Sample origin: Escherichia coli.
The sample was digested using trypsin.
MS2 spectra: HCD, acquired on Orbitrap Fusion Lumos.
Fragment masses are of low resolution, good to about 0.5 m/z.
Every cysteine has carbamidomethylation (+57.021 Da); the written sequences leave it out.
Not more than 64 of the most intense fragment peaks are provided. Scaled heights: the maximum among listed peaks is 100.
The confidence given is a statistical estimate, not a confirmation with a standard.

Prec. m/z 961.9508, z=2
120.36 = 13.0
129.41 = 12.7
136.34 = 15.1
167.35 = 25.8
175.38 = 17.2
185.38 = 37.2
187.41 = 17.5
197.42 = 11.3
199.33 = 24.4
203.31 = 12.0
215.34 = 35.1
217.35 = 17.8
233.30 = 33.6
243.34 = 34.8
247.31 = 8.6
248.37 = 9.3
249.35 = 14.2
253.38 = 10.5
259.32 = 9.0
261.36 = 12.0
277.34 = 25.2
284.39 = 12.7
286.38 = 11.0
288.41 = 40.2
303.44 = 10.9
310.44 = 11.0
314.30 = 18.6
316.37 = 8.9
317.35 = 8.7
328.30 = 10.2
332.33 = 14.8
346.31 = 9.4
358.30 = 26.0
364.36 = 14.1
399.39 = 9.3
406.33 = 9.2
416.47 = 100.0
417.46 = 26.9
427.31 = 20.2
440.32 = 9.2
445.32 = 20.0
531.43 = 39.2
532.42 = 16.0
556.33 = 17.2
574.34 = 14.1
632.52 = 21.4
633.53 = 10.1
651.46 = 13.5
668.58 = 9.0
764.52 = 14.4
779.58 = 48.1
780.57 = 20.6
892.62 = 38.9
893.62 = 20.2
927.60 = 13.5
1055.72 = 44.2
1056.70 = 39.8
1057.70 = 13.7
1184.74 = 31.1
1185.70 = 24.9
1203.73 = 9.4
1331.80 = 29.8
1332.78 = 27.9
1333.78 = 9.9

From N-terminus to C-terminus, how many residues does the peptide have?
Residue count: 15.

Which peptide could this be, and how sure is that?
EMDSEFEYLFTDLRK - 0.99

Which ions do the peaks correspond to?
a(2) (233.30); y(2)-NH3 (286.38); y(2) (303.44); b(3)-H2O (358.30); y(3)-NH3 (399.39); y(3) (416.47); y(3) isotope (417.46); b(4)-H2O (445.32); y(4) (531.43); y(4) isotope (532.42); b(5)-H2O (574.34); y(5) (632.52); y(5) isotope (633.53); y(6) (779.58); y(6) isotope (780.57); y(7) (892.62); y(7) isotope (893.62); y(8) (1055.72); y(9) (1184.74); y(9) isotope (1185.70); y(10) (1331.80); y(10) isotope (1332.78)